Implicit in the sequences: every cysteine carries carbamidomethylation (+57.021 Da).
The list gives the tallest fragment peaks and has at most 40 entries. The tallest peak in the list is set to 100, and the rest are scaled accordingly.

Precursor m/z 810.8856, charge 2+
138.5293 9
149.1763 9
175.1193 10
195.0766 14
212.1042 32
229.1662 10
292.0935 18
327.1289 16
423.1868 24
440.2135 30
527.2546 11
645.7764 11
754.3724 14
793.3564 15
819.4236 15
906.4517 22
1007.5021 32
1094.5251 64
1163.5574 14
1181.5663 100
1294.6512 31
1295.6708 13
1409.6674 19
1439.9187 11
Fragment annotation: y1 = 175.1193; y7 = 819.4236; y8 = 906.4517; y9 = 1007.5021; y10 = 1094.5251; y11 = 1181.5663; y12 = 1294.6512; y13 = 1409.6674; b2 = 212.1042; b3 = 327.1289; b4 = 440.2135; b5 = 527.2546; y11-18 = 1163.5574; b2-17 = 195.0766; b4-17 = 423.1868
First choice: NPDLSSTSDTTDVIR
Posterior probability: 99%
Modified residues: none
Formula: C65H109N19O29
Calculated monoisotopic mass: 1619.7639 Da
Precursor error: -4.4 ppm
Share of listed intensity explained: 80%
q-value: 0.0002
Source protein: DNA, SC010 (AO090010000202, Q2TXC3)
Position in protein: 451-465

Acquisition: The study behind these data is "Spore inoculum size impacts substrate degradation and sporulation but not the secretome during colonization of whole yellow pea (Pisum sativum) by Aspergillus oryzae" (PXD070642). The study's record names Lathyrus oleraceus and Aspergillus oryzae RIB40. Aqueous extracts of colonized peas; SDC lysis, TCEP/CAA reduction-alkylation, Lys-C/trypsin digestion, C18 cleanup; nanoLC C18 85 min gradient, Orbitrap Exploris 480 DDA HCD, technical triplicates. Sample details: material: aqueous extract of colonized pea; time: 7 days; medium: whole yellow pea (solid-state fermentation). Digest: trypsin. MS instrument: Orbitrap Exploris 480.